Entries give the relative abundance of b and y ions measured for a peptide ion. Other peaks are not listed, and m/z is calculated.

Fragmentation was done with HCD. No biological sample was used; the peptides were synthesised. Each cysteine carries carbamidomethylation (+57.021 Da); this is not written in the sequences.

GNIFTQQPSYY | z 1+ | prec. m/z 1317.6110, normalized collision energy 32
172.072	38	b2
182.081	5	y1
285.156	81	b3
345.145	44	y2
432.224	19	b4
529.229	100	y4
533.272	31	b5
657.288	11	y5
661.330	22	b6
789.389	29	b7

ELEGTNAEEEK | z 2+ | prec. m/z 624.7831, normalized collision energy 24
147.113	13	y1
243.134	39	b2
276.155	15	y2
372.177	16	b3
503.720	14	y9++
534.241	10	y4
560.262	13	y10++
605.278	33	y5
719.321	55	y6
820.368	26	y7
877.390	100	y8
1006.432	75	y9

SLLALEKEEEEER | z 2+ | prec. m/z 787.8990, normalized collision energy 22
175.119	32	y1
201.123	38	b2
304.162	71	y2
314.207	41	b3
385.245	63	b4
433.204	36	y3
498.329	32	b5
562.247	24	y4
595.780	25	y9++
627.371	34	b6
631.299	69	y10++
687.841	100	y11++
691.289	30	y5
744.383	10	y12++
755.466	8	b7
820.332	70	y6
884.509	17	b8
948.427	59	y7
1077.469	65	y8
1142.594	18	b10
1190.554	39	y9
1261.591	23	y10
1271.637	28	b11
1374.675	6	y11
1400.679	8	b12

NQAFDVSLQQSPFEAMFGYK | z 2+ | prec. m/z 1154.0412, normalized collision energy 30
147.113	7	y1
243.109	100	b2
314.146	83	b3
367.198	18	y3
461.214	10	b4
514.266	41	y4
576.241	33	b5
645.307	30	y5
675.310	15	b6
716.344	22	y6
845.386	15	y7
1089.507	65	y9
1176.539	44	y10
1304.598	17	y11
1432.657	16	y12
1545.741	8	y13
1632.773	28	y14

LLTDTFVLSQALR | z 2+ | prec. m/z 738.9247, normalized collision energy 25
175.119	13	y1
227.175	60	b2
288.203	12	y2
328.223	16	b3
359.240	16	y3
443.250	14	b4
487.299	21	y4
517.803	3	y9++
544.298	16	b5
574.331	80	y5
625.841	12	y11++
682.383	6	y12++
687.415	100	y6
691.366	16	b6
786.483	84	y7
790.435	22	b7
903.519	10	b8
933.552	66	y8
990.551	3	b9
1034.599	34	y9
1118.609	1	b10
1149.626	36	y10
1189.646	4	b11
1250.674	92	y11
1302.730	2	b12
1363.758	4	y12

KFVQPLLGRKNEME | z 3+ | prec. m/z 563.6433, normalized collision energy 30
148.060	51	y1
276.171	8	b2
279.101	9	y2
300.679	5	b5++
357.221	5	b6++
488.748	3	y8++
503.298	19	b4
545.290	4	y9++
584.372	3	b10++
593.816	64	y10++
600.350	5	b5
657.845	15	y11++
705.914	14	b12++
707.380	65	y12++
713.434	7	b6
771.435	15	b13++
780.914	100	y13++
863.404	15	y7
976.488	15	y8
1089.572	3	y9
1186.625	33	y10

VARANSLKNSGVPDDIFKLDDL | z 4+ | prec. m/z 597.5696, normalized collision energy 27
132.102	22	y1
171.113	3	b2
247.129	9	y2
327.214	4	b3
362.156	2	y3
366.872	2	b11+++
375.705	4	y6++
398.251	2	b4
420.756	2	b8++
432.247	5	y7++
475.240	4	y4
477.778	7	b9++
512.294	9	b5
521.294	7	b10++
549.804	20	b11++
595.801	91	y10++
599.339	100	b12++
603.335	18	y5
647.865	1	b13++
676.041	2	b19+++
687.688	5	y19+++
705.378	13	b14++
712.410	39	b7
714.383	11	b20+++
750.403	71	y6
752.725	27	b21+++
762.892	81	b15++
763.401	59	y21+++
819.434	6	b16++
840.505	10	b8
863.487	6	y7
892.968	3	b17++
954.548	3	b9
978.514	10	y8
1093.541	7	y9
1190.594	4	y10
1197.670	2	b12

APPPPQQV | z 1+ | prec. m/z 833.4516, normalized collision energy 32
169.097	9	b2
246.145	3	y2
266.150	10	b3
363.203	7	b4
374.203	1	y3
471.256	13	y4
568.309	68	y5
588.314	1	b6
665.362	100	y6
716.373	2	b7
762.414	29	y7

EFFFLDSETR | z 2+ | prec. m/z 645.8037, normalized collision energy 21
175.119	6	y1
276.167	9	y2
277.118	41	b2
405.209	9	y3
424.187	28	b3
434.214	15	y7++
492.241	22	y4
507.748	28	y8++
571.255	9	b4
607.268	91	y5
684.339	10	b5
720.352	100	y6
867.421	65	y7
1014.489	57	y8

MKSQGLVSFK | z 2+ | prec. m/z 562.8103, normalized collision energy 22
147.113	5	y1
260.143	41	b2
294.181	3	y2
347.175	5	b3
381.213	11	y3
475.233	3	b4
480.282	5	y4
497.290	22	y9++
593.366	2	y5
645.339	4	b6
650.387	13	y6
744.407	8	b7
778.446	9	y7
831.439	4	b8
865.478	100	y8
978.508	7	b9
993.573	6	y9

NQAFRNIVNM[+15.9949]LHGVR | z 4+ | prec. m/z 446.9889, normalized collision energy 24
175.119	3	y1
234.638	2	y4++
243.109	12	b2
314.146	2	b3
331.209	4	y3
364.697	1	y6++
421.719	25	y7++
422.725	5	b7++
442.247	8	y11+++
468.268	7	y4
471.253	28	y8++
472.259	3	b8++
491.270	49	y12+++
514.949	100	y13+++
527.795	2	y9++
557.635	12	y14+++
581.352	3	y5
584.816	2	y10++

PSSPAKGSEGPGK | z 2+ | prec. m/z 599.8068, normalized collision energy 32
147.113	11	y1
185.092	33	b2
272.124	27	b3
301.187	25	y3
358.208	37	y4
464.248	61	y10++
507.764	100	y11++
551.280	31	y12++
631.305	63	y7
759.400	26	y8
830.437	26	y9
841.405	17	b9
898.427	15	b10
927.489	95	y10
1014.521	35	y11
1101.553	28	y12

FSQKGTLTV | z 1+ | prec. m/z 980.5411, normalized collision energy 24
363.166	8	b3
491.261	20	b4
548.283	12	b5
618.382	24	y6
649.330	28	b6
746.441	11	y7
762.414	100	b7
833.473	2	y8
863.462	63	b8

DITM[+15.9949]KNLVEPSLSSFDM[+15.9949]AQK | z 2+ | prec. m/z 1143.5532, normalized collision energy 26
275.171	7	y2
330.166	7	b3
346.208	4	y3
477.201	7	b4
493.244	22	y4
605.296	11	b5
608.271	7	y5
719.339	15	b6
832.423	30	b7
842.371	11	y7
905.456	15	y16++
929.403	19	y8
931.492	37	b8
978.974	7	y17++
1029.498	11	y18++
1060.534	52	b9
1086.040	4	y19++
1129.519	4	y10
1226.572	100	y11
1355.615	44	y12
1454.683	26	y13
1567.767	11	y14
1681.810	15	y15
1793.863	7	b16